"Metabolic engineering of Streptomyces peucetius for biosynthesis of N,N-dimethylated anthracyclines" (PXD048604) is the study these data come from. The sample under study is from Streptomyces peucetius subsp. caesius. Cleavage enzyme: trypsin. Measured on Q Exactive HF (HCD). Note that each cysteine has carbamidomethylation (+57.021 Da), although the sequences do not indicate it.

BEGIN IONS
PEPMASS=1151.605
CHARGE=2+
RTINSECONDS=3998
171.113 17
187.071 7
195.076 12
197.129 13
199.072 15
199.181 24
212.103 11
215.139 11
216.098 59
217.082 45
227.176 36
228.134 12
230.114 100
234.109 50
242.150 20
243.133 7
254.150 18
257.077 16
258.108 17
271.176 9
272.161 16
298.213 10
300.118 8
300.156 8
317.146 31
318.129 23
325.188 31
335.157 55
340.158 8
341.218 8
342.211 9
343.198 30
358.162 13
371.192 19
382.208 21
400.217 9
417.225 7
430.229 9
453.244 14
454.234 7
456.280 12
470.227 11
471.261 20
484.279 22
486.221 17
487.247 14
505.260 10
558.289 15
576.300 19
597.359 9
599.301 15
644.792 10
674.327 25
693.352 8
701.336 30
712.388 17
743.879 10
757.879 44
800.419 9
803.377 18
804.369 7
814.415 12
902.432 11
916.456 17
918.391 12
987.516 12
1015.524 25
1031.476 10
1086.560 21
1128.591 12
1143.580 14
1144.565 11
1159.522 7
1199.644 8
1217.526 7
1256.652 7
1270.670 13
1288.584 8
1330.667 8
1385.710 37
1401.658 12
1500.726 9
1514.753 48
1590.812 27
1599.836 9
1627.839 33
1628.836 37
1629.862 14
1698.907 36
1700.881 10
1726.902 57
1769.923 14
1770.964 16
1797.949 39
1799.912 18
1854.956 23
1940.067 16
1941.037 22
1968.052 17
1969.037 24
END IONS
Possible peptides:
1. ILAGELDPYRAADELVAGLTQS (prob. 99%)
Modified residues: none; Calculated monoisotopic mass: 2301.1852 Da; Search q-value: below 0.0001; Stretches of unproven order: G4-E5, P8-R10, Q21-S22
Peak identities: 234.109 [y_2], 335.157 [y_3], 505.260 [y_5], 576.300 [y_6], 1590.812 [y_15], 227.176 [b_2], 298.213 [b_3], 484.279 [b_5], 597.359 [b_6], 712.388 [b_7], 1128.591 [b_10], 1199.644 [b_11], 1270.670 [b_12], 1385.710 [b_13], 693.352 [b_13 2+], 1514.753 [b_14], 757.879 [b_14 2+], 1627.839 [b_15], 814.415 [b_15 2+], 1726.902 [b_16], 1797.949 [b_17], 1854.956 [b_18], 1968.052 [b_19], 216.098 [y_2-H2O], 217.082 [y_2-NH3], 317.146 [y_3-H2O], 318.129 [y_3-NH3], 430.229 [y_4-H2O], 487.247 [y_5-H2O], 558.289 [y_6-H2O], 1086.560 [y_21-NH3 2+], 199.181 [a_2], 456.280 [a_5], 1599.836 [a_15], 1698.907 [a_16], 171.113 [internal VA], 187.071 [internal GE], 197.129 [internal LT-H2O], 212.103 [internal TQ-H2O], 215.139 [internal LT], 228.134 [internal VAG], 230.114 [internal TQ], 242.150 [internal LAG], 243.133 [internal EL], 254.150 [internal GLT-H2O], 258.108 [internal AGE], 272.161 [internal GLT], 300.156 [internal GEL], 325.188 [internal LTQ-H2O], 341.218 [internal LVAG], 343.198 [internal LTQ], 358.162 [internal ELD], 371.192 [internal LAGE], 400.217 [internal GLTQ], 417.225 [internal PYR], 674.327 [internal PYRAAD], 1628.836 [b_15 isotope]